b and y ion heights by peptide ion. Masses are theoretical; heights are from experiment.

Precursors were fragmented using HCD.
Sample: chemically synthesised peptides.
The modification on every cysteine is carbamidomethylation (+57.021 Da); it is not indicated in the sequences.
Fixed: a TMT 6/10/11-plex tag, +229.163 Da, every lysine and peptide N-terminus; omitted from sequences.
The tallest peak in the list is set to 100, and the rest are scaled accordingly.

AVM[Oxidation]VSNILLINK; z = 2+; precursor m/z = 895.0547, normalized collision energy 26
301.21(43) b1,
376.28(58) y1,
400.28(59) b2,
490.32(100) y2,
547.31(29) b3,
603.40(60) y3,
646.38(33) b4,
716.49(45) y4,
733.41(15) b5,
829.57(58) y5,
847.45(18) b6,
942.65(14) y6,
960.54(45) b7,
1056.70(17) y7,
1073.62(35) b8,
1143.73(46) y8,
1186.71(45) b9,
1242.80(23) y9,
1299.79(40) b10,
1389.83(24) y10,
1413.83(23) b11,
1488.90(14) y11

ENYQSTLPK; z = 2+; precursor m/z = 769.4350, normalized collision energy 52
359.21(100) b1,
376.28(38) y1,
473.26(83) b2,
473.33(72) y2,
586.41(3) y3,
636.32(25) b3,
764.38(23) b4,
851.41(9) b5,
952.46(1) b6

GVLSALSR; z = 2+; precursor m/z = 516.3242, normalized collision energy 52
175.12(100) y1,
262.15(15) y2,
287.19(53) b1,
375.24(8) y3,
386.26(81) b2,
446.27(10) y4,
499.34(65) b3,
533.30(11) y5,
586.38(96) b4,
646.39(9) y6,
657.41(28) b5,
745.46(2) y7

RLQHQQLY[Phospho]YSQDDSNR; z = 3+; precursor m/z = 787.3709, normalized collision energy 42
175.12(44) y1,
193.64(6) b1^2,
289.16(9) y2,
314.21(7) b3^2,
376.19(95) y3,
382.74(39) b4^2,
386.27(22) b1,
446.77(72) b5^2,
491.22(57) y4,
499.36(10) b2,
510.80(100) b6^2,
567.34(35) b7^2,
606.25(13) y5,
627.41(19) b3,
688.86(12) b8^2,
734.31(9) y6,
764.47(19) b4,
821.34(27) y7,
892.53(9) b5,
984.40(25) y8,
1020.59(4) b6,
1227.43(8) y9,
1340.52(4) y10